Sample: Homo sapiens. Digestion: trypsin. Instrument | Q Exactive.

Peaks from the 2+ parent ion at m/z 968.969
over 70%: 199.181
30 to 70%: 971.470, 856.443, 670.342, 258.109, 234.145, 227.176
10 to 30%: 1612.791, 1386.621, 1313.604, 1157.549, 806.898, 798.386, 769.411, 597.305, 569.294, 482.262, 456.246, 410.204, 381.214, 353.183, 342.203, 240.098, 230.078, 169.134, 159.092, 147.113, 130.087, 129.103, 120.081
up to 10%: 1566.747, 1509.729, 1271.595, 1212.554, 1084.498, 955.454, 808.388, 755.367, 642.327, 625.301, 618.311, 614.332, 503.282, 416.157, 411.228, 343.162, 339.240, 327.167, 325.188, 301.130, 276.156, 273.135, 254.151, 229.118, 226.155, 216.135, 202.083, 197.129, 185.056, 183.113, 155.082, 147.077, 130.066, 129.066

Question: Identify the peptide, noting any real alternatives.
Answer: EQLGPVTQEFW(kyn)DNLEK
Reliability: probable

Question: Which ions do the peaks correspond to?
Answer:
258.109: b2
240.098: b2-H2O
159.092: imm. W
147.113: y1
129.103: y1-H2O
1313.604: y10
353.183: b3-H2O
130.087: y1-NH3
120.081: imm. F
410.204: b4-H2O
343.162: int. DNL
955.454: y7
808.388: y6
1084.498: y8
503.282: y4
1566.747: y13
1509.729: y12
755.367: y12^2+
618.311: y5
1212.554: y9
276.156: y2
254.151: int. GPV

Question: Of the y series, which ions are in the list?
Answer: y1, y2, y4, y5, y6, y7, y8, y9, y10, y12 and y13.

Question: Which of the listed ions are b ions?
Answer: b2.

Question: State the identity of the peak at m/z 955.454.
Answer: The peak at m/z 955.454 is the ion y7, which here means the last 7 residues (FWDNLEK), charge 1+.